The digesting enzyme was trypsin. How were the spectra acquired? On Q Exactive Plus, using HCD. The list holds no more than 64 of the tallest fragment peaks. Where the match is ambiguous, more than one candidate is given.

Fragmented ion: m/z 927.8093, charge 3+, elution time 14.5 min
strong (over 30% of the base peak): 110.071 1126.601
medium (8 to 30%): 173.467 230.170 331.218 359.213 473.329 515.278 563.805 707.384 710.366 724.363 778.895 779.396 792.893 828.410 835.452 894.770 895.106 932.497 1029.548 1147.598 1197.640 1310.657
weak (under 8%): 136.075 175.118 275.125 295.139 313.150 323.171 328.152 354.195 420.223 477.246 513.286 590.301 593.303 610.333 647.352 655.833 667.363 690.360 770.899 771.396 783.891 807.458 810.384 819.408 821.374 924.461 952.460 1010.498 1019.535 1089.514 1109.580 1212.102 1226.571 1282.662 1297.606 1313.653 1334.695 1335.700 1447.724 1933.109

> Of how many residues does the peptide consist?
A total of 25 residues.

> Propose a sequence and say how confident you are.
[TMT6plex]-EPGPGPAPSQYHHAPPPQPPPGPSR (confidence 0.99)

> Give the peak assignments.
110.071 -> imm. H, 136.075 -> imm. Y, 175.118 -> y1, 230.170 -> whole tag, 275.125 -> internal HH, 295.139 -> internal PSQ-H2O, 313.150 -> internal PSQ, 323.171 -> internal PPQ, 331.218 -> a1, 354.195 -> y7 2+, 359.213 -> b1, 420.223 -> internal PPPQ, 477.246 -> internal PGPGPA, 513.286 -> b3, 515.278 -> y10 2+, 563.805 -> y11 2+, 593.303 -> y6-NH3, 667.363 -> b5, 690.360 -> y7-NH3, 707.384 -> y7, 724.363 -> b12 2+, 783.891 -> b13-H2O 2+, 792.893 -> b13 2+, 807.458 -> a7, 819.408 -> b14-H2O 2+, 828.410 -> b14 2+, 835.452 -> b7, 932.497 -> b8, 1019.535 -> b9, 1029.548 -> y10, 1109.580 -> y11-NH3, 1126.601 -> y11, 1147.598 -> b10, 1197.640 -> y12, 1212.102 -> b22 2+, 1282.662 -> a11, 1310.657 -> b11, 1334.695 -> y13, 1335.700 -> y13 M+1, 1447.724 -> b12

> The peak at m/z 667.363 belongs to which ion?
Ion b5 is the peak at m/z 667.363: the first 5 residues (EPGPG), charge 1+.

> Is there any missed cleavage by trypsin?
No site was missed.

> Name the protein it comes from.
Putative calcium ion binding protein (CTHT_0009800, G0S0F1, Chaetomium thermophilum), residues 23 to 47.

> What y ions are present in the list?
y1, y7, y10, y11, y12 and y13.